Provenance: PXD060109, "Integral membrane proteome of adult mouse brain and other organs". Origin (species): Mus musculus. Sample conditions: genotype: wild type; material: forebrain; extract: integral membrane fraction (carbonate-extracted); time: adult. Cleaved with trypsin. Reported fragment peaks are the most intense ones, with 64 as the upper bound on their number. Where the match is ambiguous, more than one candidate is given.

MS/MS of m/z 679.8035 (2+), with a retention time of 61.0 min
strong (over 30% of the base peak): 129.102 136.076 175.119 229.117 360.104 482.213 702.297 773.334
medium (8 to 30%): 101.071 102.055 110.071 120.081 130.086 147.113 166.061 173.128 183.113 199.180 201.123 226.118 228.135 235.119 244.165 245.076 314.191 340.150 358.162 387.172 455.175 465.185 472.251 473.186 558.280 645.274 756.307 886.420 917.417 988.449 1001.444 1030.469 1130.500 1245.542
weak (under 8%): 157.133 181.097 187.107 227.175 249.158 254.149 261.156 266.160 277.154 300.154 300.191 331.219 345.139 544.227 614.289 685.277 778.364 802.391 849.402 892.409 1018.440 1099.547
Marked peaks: y1 at 175.119; y2 at 331.219; y3 at 482.213; y4 at 645.274; y5 at 702.297; y6 at 773.334; y6^2 at 387.172; y7 at 886.420; y8 at 1001.444; y9 at 1130.500; b2 at 229.117; b3 at 358.162; b4 at 473.186; y2-17 at 314.191; y3-17 at 465.185; y5-17 at 685.277; y6-17 at 756.307; b3-18 at 340.150; b4-18 at 455.175; a2 at 201.123; int DE at 245.076; int DLA at 300.154; int DED at 360.104; immonium E at 102.055; immonium Y at 136.076
Top hit: LDEDLAGYC[Trioxidation]RR
Chance of being right: 0.90
Modified residues: trioxidation on C9
Formula: C54H87N17O22S
Calculated mass: 1357.5932 Da
Precursor mass error: -0.6 ppm
Bonds covered: 9 of 10
Organism: Mus musculus
Order not fixed by the main ion series: L1-D2